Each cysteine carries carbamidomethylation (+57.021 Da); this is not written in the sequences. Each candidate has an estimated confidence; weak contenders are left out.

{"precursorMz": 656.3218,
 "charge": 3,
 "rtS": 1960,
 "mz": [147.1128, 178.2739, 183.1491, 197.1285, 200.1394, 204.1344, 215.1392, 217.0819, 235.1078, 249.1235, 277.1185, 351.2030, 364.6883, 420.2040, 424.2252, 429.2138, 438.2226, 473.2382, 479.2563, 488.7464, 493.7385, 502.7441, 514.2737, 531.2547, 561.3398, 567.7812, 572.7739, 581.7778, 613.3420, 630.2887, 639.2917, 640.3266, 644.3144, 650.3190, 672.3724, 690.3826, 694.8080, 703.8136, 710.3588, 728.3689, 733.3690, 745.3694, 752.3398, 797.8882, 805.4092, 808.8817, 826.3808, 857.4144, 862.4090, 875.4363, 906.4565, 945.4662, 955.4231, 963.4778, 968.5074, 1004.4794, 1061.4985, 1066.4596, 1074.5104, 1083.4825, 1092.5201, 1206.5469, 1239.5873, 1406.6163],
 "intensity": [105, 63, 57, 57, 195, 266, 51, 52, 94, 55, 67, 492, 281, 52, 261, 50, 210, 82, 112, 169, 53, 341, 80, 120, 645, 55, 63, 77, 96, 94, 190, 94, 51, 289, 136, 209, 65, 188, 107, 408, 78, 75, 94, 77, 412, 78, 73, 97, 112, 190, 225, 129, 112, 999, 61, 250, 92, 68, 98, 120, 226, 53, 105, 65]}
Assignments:
- y_1, 147.1128
- y_2, 204.1344
- y_3, 351.2030
- y_5, 561.3398
- y_6, 690.3826
- y_7, 805.4092
- y_8, 906.4565
- y_9, 963.4778
- y_10, 1092.5201
- y_11, 1239.5873
- b_4, 514.2737
- b_5, 613.3420
- b_6, 728.3689
- b_6++, 364.6883
- b_7, 875.4363
- b_7++, 438.2226
- b_8, 1004.4794
- b_8++, 502.7441
- b_9, 1061.4985
- b_9++, 531.2547
- b_10++, 581.7778
- b_11++, 639.2917
- b_12, 1406.6163
- b_12++, 703.8136
- b_13++, 752.3398
- b_14++, 808.8817
- y_6-H2O, 672.3724
- y_9-H2O, 945.4662
- y_9-H2O++, 473.2382
- y_10-H2O, 1074.5104
- b_6-H2O, 710.3588
- b_7-H2O++, 429.2138
- b_8-H2O++, 493.7385
- b_10-H2O++, 572.7739
- b_11-H2O++, 630.2887
- b_12-H2O++, 694.8080
- p-H2O+++, 650.3190
- int(TD), 217.0819
- int(FE-CO), 249.1235
- int(FE), 277.1185
Best match: NKRDVDFEGTDEPIFGK
Probability: 99%
PTMs: none
Precursor error: +0.2 ppm
Matched intensity: 78%
Backbone bonds with an ion: 13 of 16
From protein: Exosome RNA helicase MTR4 (MTREX, P42285)

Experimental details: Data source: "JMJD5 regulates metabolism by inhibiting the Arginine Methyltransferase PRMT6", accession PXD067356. Organisms in this study: Homo sapiens and Mus musculus. The sample: genotype: JMJD5 wild type. Digestion: trypsin. MS instrument: Orbitrap Fusion Lumos | fragmentation: HCD.